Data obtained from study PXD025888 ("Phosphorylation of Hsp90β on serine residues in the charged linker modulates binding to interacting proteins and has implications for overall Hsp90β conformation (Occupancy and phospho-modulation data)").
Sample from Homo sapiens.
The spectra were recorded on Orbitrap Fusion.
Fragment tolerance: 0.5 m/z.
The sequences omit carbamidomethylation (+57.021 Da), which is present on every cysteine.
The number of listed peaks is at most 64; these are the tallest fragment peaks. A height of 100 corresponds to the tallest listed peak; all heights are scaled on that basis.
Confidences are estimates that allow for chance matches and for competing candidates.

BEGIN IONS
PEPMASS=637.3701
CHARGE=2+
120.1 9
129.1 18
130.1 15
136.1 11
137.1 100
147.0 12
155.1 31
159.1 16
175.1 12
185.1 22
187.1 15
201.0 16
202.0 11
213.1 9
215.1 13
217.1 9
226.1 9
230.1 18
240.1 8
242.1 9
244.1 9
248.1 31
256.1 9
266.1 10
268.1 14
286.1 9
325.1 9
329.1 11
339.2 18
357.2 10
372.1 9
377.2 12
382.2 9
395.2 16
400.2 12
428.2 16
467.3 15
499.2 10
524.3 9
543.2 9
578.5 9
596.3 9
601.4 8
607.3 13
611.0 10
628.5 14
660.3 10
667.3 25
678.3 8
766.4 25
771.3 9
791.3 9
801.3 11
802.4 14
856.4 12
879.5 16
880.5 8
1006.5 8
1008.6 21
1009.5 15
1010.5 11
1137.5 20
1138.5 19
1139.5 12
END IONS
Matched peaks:
ion	m/z
y1-H2O	137.1
y1	155.1
b2-H2O	248.1
b2	266.1
y2	268.1
y3	339.2
b3-H2O	377.2
b3	395.2
y4	467.3
y5	596.3
b5	607.3
parent-H2O++	628.5
b6-H2O	660.3
y6	667.3
b6	678.3
y7	766.4
y8	879.5
y8 isotope	880.5
b9	1006.5
y9	1008.6
y9 isotope	1009.5
y10	1137.5
Candidate peptides:
- K[+8.0142]EELVAEQALK[+8.0142], 75%
- K[+8.0142]EELVAEQAIK[+8.0142], 20%
The I/L forms fit the peaks equally well.
Neutral mass: 1272.726 Da